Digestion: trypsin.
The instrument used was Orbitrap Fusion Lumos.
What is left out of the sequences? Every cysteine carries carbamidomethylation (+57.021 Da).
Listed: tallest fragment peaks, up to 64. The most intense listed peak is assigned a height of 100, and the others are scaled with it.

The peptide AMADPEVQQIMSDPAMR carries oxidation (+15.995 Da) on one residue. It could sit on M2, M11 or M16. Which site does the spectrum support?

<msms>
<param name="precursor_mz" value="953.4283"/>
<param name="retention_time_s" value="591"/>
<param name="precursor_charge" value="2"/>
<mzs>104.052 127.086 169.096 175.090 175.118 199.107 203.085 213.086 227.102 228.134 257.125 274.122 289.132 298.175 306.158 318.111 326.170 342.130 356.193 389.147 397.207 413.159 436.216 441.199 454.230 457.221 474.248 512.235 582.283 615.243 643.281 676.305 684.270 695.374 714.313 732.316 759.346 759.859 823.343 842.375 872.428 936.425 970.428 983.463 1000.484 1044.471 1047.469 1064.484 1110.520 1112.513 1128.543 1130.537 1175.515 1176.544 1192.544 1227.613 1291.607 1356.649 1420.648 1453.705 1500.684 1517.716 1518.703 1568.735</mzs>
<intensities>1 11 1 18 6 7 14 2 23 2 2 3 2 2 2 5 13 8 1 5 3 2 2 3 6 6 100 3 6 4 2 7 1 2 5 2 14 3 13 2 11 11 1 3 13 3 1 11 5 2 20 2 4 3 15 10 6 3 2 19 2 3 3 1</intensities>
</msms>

y2 at 306.158, y4 at 474.248 and y6 at 676.305 will fit M11 but will not fit M16. A fit to b2 at 203.085, y13 2+ at 759.346 and y10 at 1192.544 is obtained with M11 and not with M2. The residue carrying it is M11: AMADPEVQQIM[+15.9949]SDPAMR.

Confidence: 99%
Fragment ions: [(104.052, "immonium M"), (169.096, "int PA"), (175.090, "a2"), (175.118, "y1"), (199.107, "int PE-CO"), (203.085, "b2"), (213.086, "int DP"), (227.102, "int PE"), (228.134, "int VQ"), (257.125, "int QQ"), (274.122, "b3"), (289.132, "y2-NH3"), (306.158, "y2"), (318.111, "int MAD"), (326.170, "int PEV"), (342.130, "int DPE"), (356.193, "int VQQ"), (389.147, "b4"), (441.199, "int DPEV"), (454.230, "int PEVQ"), (457.221, "y4-NH3"), (474.248, "y4"), (582.283, "int PEVQQ"), (615.243, "b6"), (676.305, "y6"), (695.374, "int PEVQQI"), (714.313, "b7"), (759.346, "y13 2+"), (823.343, "y7"), (842.375, "b8"), (872.428, "y8-CH4SO"), (936.425, "y8"), (970.428, "b9"), (1000.484, "y9-CH4SO"), (1047.469, "y9-NH3"), (1064.484, "y9"), (1128.543, "y10-CH4SO"), (1175.515, "y10-NH3"), (1192.544, "y10"), (1227.613, "y11-CH4SO"), (1291.607, "y11"), (1356.649, "y12-CH4SO"), (1420.648, "y12"), (1453.705, "y13-CH4SO"), (1500.684, "y13-NH3"), (1517.716, "y13"), (1568.735, "y14-CH4SO")]